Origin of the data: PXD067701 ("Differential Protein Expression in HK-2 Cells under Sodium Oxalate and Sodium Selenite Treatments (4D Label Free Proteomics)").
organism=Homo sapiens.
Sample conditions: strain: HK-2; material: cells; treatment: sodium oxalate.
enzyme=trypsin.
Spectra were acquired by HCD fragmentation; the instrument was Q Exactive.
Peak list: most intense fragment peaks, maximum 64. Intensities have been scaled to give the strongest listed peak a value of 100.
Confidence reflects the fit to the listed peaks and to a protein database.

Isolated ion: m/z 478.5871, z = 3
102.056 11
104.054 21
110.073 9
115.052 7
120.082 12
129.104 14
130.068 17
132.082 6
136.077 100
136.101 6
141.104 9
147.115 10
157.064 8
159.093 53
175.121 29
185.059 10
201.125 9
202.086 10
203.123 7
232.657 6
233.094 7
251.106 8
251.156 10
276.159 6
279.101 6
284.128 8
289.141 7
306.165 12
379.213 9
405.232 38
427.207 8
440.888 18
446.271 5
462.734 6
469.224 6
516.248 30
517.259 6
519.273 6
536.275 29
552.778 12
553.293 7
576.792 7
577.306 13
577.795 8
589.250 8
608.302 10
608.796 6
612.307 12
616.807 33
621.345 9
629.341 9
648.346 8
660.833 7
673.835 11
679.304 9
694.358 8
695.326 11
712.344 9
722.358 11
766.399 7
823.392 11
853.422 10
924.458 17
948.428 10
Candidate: LPADITEDEFKR
Certainty: fairly high, 90%
Could also be: none close
PTMs: none | Formula: C63H100N16O22 | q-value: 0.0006 | Protein match: Splicing factor, proline- and glutamine-rich (SFPQ, P23246) | Protein positions: 304-315 | Neutral mass: 1432.739 Da | Residues whose order the peaks leave open: T6-E7, D8-K11
Annotation: 175.12 (y1+ +R); 694.36 (y5+); 924.46 (y7+ +TE); 462.73 (y7++); 519.27 (y8++ +I); 576.79 (y9++ +D); 612.31 (y10++ +A); 660.83 (y11++ +P); 440.89 (y11+++); 102.06 (imm E); 120.08 (imm F)